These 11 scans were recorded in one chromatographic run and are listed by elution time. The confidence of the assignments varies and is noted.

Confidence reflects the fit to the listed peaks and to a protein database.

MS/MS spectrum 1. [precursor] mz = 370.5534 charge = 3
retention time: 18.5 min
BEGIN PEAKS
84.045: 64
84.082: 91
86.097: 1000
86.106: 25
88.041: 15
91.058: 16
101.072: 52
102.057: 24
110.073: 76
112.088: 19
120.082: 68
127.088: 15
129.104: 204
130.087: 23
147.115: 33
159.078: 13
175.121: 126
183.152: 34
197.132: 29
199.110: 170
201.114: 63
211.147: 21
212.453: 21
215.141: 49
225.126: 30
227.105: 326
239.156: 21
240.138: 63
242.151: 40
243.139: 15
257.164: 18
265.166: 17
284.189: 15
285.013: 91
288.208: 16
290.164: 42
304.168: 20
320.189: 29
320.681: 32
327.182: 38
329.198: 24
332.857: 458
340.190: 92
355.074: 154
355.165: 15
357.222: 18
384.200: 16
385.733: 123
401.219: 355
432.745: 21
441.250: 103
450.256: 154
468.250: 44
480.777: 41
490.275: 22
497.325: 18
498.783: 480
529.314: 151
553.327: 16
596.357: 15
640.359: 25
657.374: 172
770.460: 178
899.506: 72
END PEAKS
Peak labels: imm(E-18) (84.045), imm(K-17) (84.082), imm(L/I) (86.097), imm(Q) (101.072), imm(E) (102.057), imm(R-17) (112.088), y1 (175.121), a2 (183.152), internal PE-28 (199.110), y3^2+ (201.114), b2 (211.147), internal PE (227.105), internal IQ (242.151), internal QK (257.164), y2 (304.168), y5-18^2+ (320.189), y5-17^2+ (320.681), y8^3+ (332.857), b3 (340.190), y6^2+ (385.733), y3 (401.219), y7-18^2+ (441.250), y7^2+ (450.256), internal PEIQ (468.250), y8-17^2+ (490.275), y8^2+ (498.783), y4 (529.314), y5 (657.374), y6 (770.460), y7 (899.506)
Leading candidate: LPEIQKPER - 0.99
Elemental formula: C49H84N14O15
Precursor mass error: +12.9 ppm
Backbone bonds with an ion: 8 of 8
Measured neutral mass: 1108.638 Da
Termini: one end was not made by the enzyme
Stretches of unproven order: none

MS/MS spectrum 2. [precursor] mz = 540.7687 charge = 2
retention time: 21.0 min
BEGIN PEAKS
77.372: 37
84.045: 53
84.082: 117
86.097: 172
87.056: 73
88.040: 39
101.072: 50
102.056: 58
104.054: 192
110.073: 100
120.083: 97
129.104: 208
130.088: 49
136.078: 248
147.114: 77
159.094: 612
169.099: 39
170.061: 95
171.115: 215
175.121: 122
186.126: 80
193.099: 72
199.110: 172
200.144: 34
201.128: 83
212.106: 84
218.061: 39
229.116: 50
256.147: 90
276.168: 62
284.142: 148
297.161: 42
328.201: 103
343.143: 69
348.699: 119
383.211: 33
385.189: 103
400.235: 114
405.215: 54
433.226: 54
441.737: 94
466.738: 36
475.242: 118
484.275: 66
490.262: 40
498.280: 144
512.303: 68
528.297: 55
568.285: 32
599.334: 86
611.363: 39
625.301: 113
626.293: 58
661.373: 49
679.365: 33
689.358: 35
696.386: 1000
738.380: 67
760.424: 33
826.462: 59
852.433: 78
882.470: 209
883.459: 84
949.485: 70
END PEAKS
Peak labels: imm(K-17) (84.082), imm(L/I) (86.097), imm(N) (87.056), imm(M) (104.054), y1-18 (129.104), y1-17 (130.088), imm(Y) (136.078), y1 (147.114), b3 (343.143), y4 (405.215), y9-17^2+ (466.738), y9^2+ (475.242), y5 (568.285), y6 (625.301), y7 (738.380), y8 (852.433), y9 (949.485)
Leading candidate: MPNIGYGSNK - 0.90
Elemental formula: C46H73N13O15S
Precursor mass error: +14.7 ppm
Backbone bonds with an ion: 7 of 9
Protein match: Large ribosomal subunit protein eL32 (RPL32, P62910)
Organism: Homo sapiens
Measured neutral mass: 1079.523 Da
Termini: one end was not made by the enzyme
Stretches of unproven order: G7-N9

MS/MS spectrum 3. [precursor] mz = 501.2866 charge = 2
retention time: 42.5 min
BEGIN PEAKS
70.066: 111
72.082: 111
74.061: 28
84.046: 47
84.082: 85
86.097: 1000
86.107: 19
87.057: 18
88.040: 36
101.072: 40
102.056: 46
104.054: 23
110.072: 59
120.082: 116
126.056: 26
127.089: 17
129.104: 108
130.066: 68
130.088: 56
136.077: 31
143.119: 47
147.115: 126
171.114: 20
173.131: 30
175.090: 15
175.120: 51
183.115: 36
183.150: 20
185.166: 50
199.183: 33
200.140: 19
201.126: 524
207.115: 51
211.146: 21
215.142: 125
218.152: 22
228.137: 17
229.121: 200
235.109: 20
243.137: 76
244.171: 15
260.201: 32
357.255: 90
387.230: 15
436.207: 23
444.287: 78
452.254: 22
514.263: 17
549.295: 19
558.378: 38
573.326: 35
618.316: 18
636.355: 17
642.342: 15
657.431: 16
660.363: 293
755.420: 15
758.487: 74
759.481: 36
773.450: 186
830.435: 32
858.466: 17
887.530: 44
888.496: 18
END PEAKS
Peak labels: imm(P) (70.066), imm(E-18) (84.046), imm(K-17) (84.082), imm(L/I) (86.097), a1 (88.040), imm(E) (102.056), y1-18 (129.104), y1-17 (130.088), y1 (147.115), internal PI-28 (183.150), a2 (201.126), internal PI (211.146), b2 (229.121), y2 (260.201), y3 (357.255), y7^2+ (387.230), y4 (444.287), y5 (573.326), y6 (660.363), y7 (773.450)
Leading candidate: DLISESPIK - 0.99
Elemental formula: C44H76N10O16
Precursor mass error: +14.5 ppm
Backbone bonds with an ion: 7 of 8
Protein match: Heterogeneous nuclear ribonucleoprotein K (HNRNPK, P61978)
Organism: Homo sapiens
Measured neutral mass: 1000.559 Da
Termini: one end was not made by the enzyme
Stretches of unproven order: D1-L2

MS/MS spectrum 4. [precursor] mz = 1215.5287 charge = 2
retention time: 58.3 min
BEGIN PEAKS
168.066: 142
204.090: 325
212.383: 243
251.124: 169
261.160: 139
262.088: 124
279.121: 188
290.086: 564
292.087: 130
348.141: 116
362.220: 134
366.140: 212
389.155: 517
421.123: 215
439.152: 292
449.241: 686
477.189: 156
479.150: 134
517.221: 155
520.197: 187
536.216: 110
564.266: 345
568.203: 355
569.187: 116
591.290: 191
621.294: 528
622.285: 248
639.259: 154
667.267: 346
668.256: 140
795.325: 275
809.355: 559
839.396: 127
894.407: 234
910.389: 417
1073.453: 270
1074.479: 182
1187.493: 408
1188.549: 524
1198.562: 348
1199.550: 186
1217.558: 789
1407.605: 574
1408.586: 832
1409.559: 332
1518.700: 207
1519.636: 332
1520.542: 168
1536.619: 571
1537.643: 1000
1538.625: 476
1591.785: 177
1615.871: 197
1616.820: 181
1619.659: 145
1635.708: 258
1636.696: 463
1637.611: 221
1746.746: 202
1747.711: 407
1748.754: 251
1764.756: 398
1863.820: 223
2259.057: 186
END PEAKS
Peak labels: a2 (251.124), y2 (261.160), b2 (279.121), internal C(cam)EV (389.155), internal MC(cam)E (421.123), b3 (439.152), y4 (449.241), internal MC(cam)EV (520.197), y5 (564.266), b4 (568.203), y6 (621.294), b5 (667.267), b6 (795.325), y8 (809.355), b7 (894.407), y9 (910.389), y10 (1073.453), y11 (1187.493), y13 (1407.605), y14-17 (1519.636), y14 (1536.619), y15 (1635.708), y16-17 (1746.746)
Leading candidate: FMC(cam)EVQVEGYNYTGMGN(deam)STNK - 0.99
Elemental formula: C102H152N26O37S3
Precursor mass error: +18.7 ppm
Backbone bonds with an ion: 15 of 20
Protein match: ATP-dependent RNA helicase A (DHX9, Q08211)
Organism: Homo sapiens
Measured neutral mass: 2429.043 Da
Stretches of unproven order: F1-M2, G9-Y10, G14-M15, S18-T19, N20-K21

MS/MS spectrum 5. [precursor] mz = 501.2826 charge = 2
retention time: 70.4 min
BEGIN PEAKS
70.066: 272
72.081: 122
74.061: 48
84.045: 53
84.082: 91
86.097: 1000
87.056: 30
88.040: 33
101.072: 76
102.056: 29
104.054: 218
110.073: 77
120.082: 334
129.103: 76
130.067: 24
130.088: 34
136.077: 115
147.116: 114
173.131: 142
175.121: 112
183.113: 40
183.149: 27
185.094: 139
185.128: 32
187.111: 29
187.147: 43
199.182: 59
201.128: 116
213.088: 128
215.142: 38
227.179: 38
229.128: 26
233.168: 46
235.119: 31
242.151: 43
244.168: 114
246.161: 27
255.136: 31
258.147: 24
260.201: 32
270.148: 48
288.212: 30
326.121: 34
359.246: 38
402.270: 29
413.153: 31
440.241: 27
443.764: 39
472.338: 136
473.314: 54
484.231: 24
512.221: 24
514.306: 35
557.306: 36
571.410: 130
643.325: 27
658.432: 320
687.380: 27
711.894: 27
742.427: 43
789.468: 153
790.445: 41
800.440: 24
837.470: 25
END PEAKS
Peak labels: imm(P) (70.066), imm(V) (72.081), imm(L/I) (86.097), a1 (88.040), imm(M) (104.054), y1 (175.121), a2 (185.094), internal SV (187.111), internal LL-28 (199.182), b2 (213.088), internal LL (227.179), y2-17 (229.128), y2 (246.161), b3-18 (326.121), y3 (359.246), b4-18 (413.153), y8^2+ (443.764), y4 (472.338), b5-18 (512.221), y5 (571.410), b6 (643.325), y6 (658.432), y7 (789.468)
Leading candidate: DPMSVLLAR - 0.99
Elemental formula: C43H76N12O13S
Precursor mass error: +13.1 ppm
Backbone bonds with an ion: 8 of 8
Protein match: Lysosomal Pro-X carboxypeptidase (PRCP, P42785)
Organism: Homo sapiens
Measured neutral mass: 1000.551 Da
Termini: one end was not made by the enzyme
Stretches of unproven order: none

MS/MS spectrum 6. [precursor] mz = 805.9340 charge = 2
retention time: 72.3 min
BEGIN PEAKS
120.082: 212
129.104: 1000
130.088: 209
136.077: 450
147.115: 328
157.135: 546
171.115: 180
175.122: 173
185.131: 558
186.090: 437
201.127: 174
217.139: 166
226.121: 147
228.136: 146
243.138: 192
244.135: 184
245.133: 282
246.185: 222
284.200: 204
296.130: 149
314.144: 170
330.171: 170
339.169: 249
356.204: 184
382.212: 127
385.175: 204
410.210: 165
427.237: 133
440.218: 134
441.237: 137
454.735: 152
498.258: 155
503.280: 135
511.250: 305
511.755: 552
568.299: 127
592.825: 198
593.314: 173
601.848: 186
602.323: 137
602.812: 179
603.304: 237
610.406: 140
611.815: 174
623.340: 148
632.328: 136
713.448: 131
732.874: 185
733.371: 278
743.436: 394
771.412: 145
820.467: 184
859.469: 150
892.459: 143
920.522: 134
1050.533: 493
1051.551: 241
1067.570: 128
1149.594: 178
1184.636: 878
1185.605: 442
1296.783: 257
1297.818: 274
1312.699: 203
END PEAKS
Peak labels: y1-18 (129.104), y1-17 (130.088), y1 (147.115), b2 (186.090), y2-17 (201.127), internal GAP (226.121), b4-17 (339.169), b4 (356.204), b5-17 (410.210), b5 (427.237), internal PDIN (440.218), y5 (503.280), y11^2+ (592.825), y6 (632.328), y8 (859.469), y11 (1184.636), y13 (1312.699)
Leading candidate: ANLGAPDINIEGLDAK - 0.90
Elemental formula: C69H115N19O25
Precursor mass error: +13.8 ppm
Backbone bonds with an ion: 8 of 15
Protein match: Neuroblast differentiation-associated protein AHNAK (AHNAK, Q09666)
Organism: Homo sapiens
Measured neutral mass: 1609.853 Da
Termini: one end was not made by the enzyme
Stretches of unproven order: A1-N2, P6-I8, N9-I10, G12-A15

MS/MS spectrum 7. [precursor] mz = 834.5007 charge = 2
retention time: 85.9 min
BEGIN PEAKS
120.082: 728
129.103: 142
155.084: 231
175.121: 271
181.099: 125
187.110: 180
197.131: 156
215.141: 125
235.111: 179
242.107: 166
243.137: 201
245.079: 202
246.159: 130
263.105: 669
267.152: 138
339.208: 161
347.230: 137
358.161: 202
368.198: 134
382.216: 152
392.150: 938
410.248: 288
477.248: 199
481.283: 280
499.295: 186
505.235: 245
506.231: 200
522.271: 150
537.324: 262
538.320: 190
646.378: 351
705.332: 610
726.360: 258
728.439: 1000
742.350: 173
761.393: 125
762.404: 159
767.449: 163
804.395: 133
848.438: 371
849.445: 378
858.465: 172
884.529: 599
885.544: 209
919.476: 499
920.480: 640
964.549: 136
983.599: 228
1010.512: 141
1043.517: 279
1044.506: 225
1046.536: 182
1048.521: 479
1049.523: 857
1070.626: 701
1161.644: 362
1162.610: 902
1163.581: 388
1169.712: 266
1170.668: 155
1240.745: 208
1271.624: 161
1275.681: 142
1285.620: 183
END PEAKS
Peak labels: y1-18 (129.103), b2 (187.110), b4-18 (339.208), y3 (347.230), b5-18 (410.248), b6-18 (481.283), b6 (499.295), y7 (728.439), y9 (884.529), y10 (983.599), y11 (1070.626), y12 (1169.712), y13 (1240.745)
Leading candidate: SVLGAAVSVGVPQGVSLK - 0.90
Elemental formula: C74H130N20O23
Precursor mass error: +15.0 ppm
Backbone bonds with an ion: 8 of 17
Protein match: DnaJ homolog subfamily C member 11 (DNAJC11, Q9NVH1)
Organism: Homo sapiens
Measured neutral mass: 1666.987 Da
Termini: one end was not made by the enzyme
Stretches of unproven order: S1-V2, L3-A5, G10-V11, P12-V15, S16-K18

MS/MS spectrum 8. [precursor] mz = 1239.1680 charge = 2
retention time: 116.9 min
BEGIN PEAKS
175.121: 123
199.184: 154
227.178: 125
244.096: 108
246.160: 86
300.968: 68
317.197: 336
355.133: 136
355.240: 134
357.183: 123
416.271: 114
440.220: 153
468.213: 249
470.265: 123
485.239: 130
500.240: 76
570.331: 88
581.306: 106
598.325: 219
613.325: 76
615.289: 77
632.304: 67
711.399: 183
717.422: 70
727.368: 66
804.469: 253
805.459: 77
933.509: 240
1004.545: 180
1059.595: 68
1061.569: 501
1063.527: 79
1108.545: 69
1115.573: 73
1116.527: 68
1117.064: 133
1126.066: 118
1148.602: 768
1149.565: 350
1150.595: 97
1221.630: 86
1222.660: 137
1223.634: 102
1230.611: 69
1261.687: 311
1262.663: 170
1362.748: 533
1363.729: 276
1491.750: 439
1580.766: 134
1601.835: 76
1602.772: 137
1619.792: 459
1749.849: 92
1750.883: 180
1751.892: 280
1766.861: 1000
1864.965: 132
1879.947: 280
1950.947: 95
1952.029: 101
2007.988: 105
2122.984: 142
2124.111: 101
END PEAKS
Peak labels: y1 (175.121), a2 (199.184), b2 (227.178), internal QN(deam) (244.096), y2 (246.160), y3 (317.197), b3 (355.240), internal IQN(deam) (357.183), y4 (416.271), b4 (470.265), a6 (570.331), b6-17 (581.306), b6 (598.325), b7 (711.399), y7 (717.422), y8 (804.469), y9 (933.509), y10 (1004.545), y11 (1061.569), b10 (1115.573), y22-18^2+ (1117.064), y22^2+ (1126.066), y12 (1148.602), p-17^2+ (1230.611), y13 (1261.687), y14 (1362.748), y15 (1491.750), y16-18 (1601.835), y16-17 (1602.772), y16 (1619.792), y17-17 (1749.849), y17 (1766.861), y18 (1879.947)
Leading candidate: IIQN(deam)GAIFQETLSGAESTSLVAAR - 0.98
Elemental formula: C107H177N29O38
Precursor mass error: +16.3 ppm
Backbone bonds with an ion: 19 of 23
Protein match: Ephrin type-B receptor 2 (EPHB2, P29323)
Organism: Homo sapiens
Measured neutral mass: 2476.321 Da
Stretches of unproven order: G5-A6, T18-L20

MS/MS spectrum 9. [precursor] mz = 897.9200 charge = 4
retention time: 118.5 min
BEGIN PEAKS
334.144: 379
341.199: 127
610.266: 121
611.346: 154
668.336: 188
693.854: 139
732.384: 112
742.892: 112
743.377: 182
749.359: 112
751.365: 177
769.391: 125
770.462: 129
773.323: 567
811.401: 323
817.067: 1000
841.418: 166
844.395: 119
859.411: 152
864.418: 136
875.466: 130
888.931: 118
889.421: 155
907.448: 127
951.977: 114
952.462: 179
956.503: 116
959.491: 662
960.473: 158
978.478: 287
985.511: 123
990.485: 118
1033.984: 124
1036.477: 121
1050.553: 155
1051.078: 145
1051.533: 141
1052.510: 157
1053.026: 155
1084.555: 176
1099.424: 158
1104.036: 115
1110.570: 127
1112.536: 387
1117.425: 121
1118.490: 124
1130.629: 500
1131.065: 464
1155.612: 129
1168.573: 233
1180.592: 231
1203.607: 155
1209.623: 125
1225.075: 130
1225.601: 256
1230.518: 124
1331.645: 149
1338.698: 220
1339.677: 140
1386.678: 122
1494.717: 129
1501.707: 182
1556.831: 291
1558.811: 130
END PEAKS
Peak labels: y4 (611.346), y12^2+ (751.365), b6 (773.323), y13^2+ (844.395), y16-17^2+ (1036.477), b9-18 (1099.424), b9 (1117.425), b10 (1230.518), y12 (1501.707)
Leading candidate: HLDEDYPC(cam)SLVGNWNTWYGEQDQAVHLWR - 0.60
Measured neutral mass: 3587.651 Da

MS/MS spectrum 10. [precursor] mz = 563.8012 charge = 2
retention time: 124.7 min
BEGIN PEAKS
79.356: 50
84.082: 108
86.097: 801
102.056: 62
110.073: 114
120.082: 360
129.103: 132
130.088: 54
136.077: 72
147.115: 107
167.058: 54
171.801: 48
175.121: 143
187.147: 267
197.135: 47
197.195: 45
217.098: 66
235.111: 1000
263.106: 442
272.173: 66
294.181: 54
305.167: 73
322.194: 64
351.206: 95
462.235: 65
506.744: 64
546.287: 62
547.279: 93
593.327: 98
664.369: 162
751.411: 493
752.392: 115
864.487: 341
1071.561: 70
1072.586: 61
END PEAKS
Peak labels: imm(K-17) (84.082), imm(L/I) (86.097), imm(E) (102.056), imm(F) (120.082), y1-18 (129.103), y1-17 (130.088), y1 (147.115), a2 (235.111), b2 (263.106), y2 (294.181), y3 (351.206), y4-18 (462.235), y5 (593.327), y6 (664.369), y7 (751.411), y8 (864.487)
Leading candidate: DFLSALEGFK - 0.99
Elemental formula: C53H79N11O16
Precursor mass error: +15.3 ppm
Backbone bonds with an ion: 7 of 9
Protein match: DNA mismatch repair protein Msh6 (MSH6, P52701)
Organism: Homo sapiens
Measured neutral mass: 1125.588 Da
Termini: one end was not made by the enzyme
Stretches of unproven order: D1-F2, L6-E7

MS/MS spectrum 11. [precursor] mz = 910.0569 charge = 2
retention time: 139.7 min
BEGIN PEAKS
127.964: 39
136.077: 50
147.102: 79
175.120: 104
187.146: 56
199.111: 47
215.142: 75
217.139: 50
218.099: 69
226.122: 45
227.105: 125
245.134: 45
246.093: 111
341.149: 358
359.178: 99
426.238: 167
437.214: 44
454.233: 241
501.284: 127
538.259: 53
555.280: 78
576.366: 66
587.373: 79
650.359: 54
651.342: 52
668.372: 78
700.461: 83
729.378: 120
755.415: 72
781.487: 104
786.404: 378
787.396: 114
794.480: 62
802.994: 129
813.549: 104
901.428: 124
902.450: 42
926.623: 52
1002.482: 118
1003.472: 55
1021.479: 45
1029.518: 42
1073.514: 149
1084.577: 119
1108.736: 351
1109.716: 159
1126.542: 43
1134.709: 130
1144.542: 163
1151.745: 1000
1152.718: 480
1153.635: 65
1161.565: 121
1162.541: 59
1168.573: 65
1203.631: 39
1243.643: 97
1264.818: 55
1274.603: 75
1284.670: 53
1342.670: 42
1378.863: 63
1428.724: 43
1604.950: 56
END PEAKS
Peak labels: y1 (175.120), a2 (187.146), b2 (215.142), internal PEN (341.149), internal PENL (454.233), b5-17 (538.259), b5 (555.280), y9^2+ (576.366), y4 (587.373), b6-18 (650.359), b6-17 (651.342), b6 (668.372), y5 (700.461), y13-17^2+ (794.480), y13^2+ (802.994), y6 (813.549), y7 (926.623), y9-17 (1134.709), y9 (1151.745), y10 (1264.818), y11 (1378.863), y13 (1604.950)
Leading candidate: ITPENLPQILLQLK(carb)R - 0.85
Elemental formula: C82H143N23O23
Precursor mass error: +14.6 ppm
Backbone bonds with an ion: 9 of 14
Protein match: Matrin-3 (MATR3, P43243)
Organism: Homo sapiens
Measured neutral mass: 1818.099 Da
Stretches of unproven order: I1-T2, P3-E4, P7-Q8, Q12-K14

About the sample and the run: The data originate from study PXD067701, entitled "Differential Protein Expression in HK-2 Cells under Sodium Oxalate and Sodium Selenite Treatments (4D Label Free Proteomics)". Origin (species): Homo sapiens. Sample details: strain: HK-2; material: cells. Proteolysis: trypsin. Fragment spectra were generated by HCD and measured on Q Exactive.